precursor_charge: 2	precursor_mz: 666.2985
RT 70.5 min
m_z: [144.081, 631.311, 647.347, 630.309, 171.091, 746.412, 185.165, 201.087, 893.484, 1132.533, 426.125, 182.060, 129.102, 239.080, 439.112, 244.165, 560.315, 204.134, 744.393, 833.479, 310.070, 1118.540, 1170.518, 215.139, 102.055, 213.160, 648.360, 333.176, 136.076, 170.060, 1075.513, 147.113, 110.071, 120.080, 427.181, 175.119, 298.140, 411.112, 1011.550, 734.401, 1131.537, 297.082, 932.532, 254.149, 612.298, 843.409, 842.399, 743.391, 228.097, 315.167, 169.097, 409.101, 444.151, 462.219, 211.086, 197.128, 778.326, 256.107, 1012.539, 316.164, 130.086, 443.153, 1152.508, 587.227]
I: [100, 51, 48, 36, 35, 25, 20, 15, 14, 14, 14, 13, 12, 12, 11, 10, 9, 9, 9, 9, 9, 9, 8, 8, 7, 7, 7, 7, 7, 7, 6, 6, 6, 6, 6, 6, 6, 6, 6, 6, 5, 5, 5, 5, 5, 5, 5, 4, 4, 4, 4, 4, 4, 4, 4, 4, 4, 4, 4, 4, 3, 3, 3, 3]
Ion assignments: 175.12 y1, 560.32 y5, 647.35 y6, 746.41 y7, 893.48 y8, 310.07 b3, 439.11 b4, 102.06 imm E, 120.08 imm F
Putative IDs: {"SC[Trioxidation]AEFVSGSQLR": "85%"}
Modified residues: trioxidation on C2
Theoretical neutral mass: 1330.5823 Da
Precursor mass error: +0.1 ppm
Matched intensity: 19%
Bond coverage: 6 of 11
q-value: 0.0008
Protein's organism: Mus musculus
Order not fixed by the main ion series: S1-A3, G8-L11

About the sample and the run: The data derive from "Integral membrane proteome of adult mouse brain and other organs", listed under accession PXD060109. The sample under study is from Mus musculus. Peptides were generated by digestion with trypsin.